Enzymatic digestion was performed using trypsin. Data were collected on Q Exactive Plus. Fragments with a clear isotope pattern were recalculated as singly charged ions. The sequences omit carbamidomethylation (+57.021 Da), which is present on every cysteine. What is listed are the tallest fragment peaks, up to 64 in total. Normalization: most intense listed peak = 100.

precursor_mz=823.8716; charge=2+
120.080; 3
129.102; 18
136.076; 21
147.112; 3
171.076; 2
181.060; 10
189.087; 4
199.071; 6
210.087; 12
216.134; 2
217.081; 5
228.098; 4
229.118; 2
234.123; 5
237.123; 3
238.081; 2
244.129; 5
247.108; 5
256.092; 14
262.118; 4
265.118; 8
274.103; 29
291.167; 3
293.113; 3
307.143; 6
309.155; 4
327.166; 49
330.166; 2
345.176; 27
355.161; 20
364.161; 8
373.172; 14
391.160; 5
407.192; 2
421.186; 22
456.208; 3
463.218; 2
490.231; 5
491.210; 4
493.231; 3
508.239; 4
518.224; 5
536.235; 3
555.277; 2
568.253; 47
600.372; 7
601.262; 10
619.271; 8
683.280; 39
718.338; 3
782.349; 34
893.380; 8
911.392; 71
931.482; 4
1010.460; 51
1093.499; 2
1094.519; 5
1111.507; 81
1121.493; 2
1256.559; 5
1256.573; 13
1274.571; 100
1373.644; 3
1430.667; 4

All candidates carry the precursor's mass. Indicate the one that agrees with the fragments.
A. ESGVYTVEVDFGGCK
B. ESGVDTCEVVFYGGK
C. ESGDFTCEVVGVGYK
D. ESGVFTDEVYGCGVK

A fits best.

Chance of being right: 0.99
Identified fragments: 1274.571 (y11), 1111.507 (y10), 911.392 (y8), 1010.460 (y9), 568.253 (y5), 683.280 (y6), 782.349 (y7), 274.103 (b3), 345.176 (a4), 421.186 (y4), 136.076 (imm. Y), 355.161 (b4-H2O), 129.102 (y1-H2O), 373.172 (b4), 256.092 (b3-H2O), 893.380 (y8-H2O), 265.118 (YT internal), 619.271 (b6-H2O), 364.161 (y3), 307.143 (y2), 199.071 (b2-H2O), 217.081 (b2), 244.129 (SGV internal), 247.108 (YT-H2O internal), 518.224 (b5-H2O), 1256.559 (y11-H2O), 262.118 (FGG internal), 1430.667 (y13), 508.239 (a5), 189.087 (a2), 491.210 (EVDF internal), 1373.644 (y12), 493.231 (YTVE internal), 120.080 (imm. F), 147.112 (y1), 237.123 (YT-CO internal), 718.338 (b7-H2O), 536.235 (b5), 229.118 (VE internal), 407.192 (SGVY internal), 330.166 (TVE internal), 1093.499 (y10-H2O)